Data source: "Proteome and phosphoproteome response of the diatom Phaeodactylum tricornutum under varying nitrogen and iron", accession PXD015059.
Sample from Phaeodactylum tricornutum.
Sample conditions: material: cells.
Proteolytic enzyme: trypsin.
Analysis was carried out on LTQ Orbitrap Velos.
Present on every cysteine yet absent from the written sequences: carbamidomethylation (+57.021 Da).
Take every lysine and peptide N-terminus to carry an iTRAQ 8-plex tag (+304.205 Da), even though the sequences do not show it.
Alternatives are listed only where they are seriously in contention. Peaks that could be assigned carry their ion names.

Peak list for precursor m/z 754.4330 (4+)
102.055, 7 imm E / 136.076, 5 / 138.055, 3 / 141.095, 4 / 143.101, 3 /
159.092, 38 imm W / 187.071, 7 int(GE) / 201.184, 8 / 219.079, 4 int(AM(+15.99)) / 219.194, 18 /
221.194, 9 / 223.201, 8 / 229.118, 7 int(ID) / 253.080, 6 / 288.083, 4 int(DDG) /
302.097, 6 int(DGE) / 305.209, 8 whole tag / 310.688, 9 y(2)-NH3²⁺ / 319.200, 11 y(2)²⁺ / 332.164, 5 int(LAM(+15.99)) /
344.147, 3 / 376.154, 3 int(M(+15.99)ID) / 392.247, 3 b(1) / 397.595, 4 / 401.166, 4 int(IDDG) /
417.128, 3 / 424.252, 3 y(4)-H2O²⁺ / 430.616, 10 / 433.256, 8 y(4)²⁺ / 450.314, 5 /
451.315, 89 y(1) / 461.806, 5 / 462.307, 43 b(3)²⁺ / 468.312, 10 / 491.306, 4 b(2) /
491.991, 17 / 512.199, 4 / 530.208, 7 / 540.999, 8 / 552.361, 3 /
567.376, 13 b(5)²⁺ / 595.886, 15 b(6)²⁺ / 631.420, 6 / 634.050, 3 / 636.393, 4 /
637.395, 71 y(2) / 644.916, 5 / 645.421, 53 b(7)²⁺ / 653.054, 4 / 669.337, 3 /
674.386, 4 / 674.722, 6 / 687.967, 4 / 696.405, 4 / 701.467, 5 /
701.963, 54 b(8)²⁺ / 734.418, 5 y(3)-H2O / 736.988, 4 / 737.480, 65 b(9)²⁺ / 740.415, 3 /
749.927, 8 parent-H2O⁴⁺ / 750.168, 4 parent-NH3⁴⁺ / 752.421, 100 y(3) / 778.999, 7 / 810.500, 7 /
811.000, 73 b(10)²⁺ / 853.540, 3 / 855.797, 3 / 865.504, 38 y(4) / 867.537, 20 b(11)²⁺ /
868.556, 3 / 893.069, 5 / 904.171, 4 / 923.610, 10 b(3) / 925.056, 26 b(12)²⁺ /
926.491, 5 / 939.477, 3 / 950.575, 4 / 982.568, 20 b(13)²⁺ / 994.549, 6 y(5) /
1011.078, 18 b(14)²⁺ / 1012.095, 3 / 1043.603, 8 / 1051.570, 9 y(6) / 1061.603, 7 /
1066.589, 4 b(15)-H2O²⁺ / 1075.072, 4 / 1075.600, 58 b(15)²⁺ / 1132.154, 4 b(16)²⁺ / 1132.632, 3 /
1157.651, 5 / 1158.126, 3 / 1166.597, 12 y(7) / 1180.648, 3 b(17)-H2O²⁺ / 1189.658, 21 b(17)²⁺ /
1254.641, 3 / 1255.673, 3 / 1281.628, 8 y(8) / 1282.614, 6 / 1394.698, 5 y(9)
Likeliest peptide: SVKPLGVLAM(+15.99)IDDGELDWK (99%)
PTMs: oxidation on M10 | Formula: C115[13C]21H224N31[15N]3O39S | Source protein: inorganic diphosphatase (PTTT1_LOCUS15833, A0A8J9S6N0) | Observed mass: 3013.703 Da